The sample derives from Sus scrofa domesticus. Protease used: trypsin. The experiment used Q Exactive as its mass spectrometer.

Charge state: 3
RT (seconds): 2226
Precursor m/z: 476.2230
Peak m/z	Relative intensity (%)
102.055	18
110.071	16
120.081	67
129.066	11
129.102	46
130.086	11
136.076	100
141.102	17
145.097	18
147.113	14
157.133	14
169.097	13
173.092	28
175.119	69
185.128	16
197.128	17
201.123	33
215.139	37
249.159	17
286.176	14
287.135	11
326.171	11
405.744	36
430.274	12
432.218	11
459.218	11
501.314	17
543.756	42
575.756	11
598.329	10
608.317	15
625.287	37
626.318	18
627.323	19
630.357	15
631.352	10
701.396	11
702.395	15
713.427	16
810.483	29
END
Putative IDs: {"LYGM[Oxidation]NEEGWRR": "toss-up, 60%"}
Measured neutral mass: 1425.647 Da
Marked peaks: imm. E 102.055; imm. Y 136.076; y1 175.119; a2 249.159; y9-CH4SO^2 543.756; y9^2 575.756